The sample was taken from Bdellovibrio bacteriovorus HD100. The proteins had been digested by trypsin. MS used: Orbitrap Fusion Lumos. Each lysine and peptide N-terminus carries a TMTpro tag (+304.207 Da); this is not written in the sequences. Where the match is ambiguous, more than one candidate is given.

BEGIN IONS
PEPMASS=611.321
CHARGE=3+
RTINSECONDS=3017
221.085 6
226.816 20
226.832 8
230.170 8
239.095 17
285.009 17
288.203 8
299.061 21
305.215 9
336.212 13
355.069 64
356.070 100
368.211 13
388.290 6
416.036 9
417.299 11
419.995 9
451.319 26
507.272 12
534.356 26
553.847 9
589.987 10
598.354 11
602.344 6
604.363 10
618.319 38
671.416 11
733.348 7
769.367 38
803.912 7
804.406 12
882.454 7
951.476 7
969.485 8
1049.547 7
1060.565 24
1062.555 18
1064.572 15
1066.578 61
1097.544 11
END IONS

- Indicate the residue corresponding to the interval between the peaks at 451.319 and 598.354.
  Here the gap is 147.035, a match for methionine (M) with oxidation with its residue mass of 147.035.

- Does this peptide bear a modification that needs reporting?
  Yes, list oxidation on M9.

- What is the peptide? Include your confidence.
  #1 SDFDLSQHM[Oxidation]K [secure, 99%]

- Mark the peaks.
  305.215: tag ion
336.212: y3-64^2+
368.211: y3^2+
451.319: y1
507.272: b2
534.356: y2-64
589.987: p-64^3+
598.354: y2
671.416: y3-64
769.367: b4
882.454: b5
951.476: b6-18
969.485: b6
1097.544: b7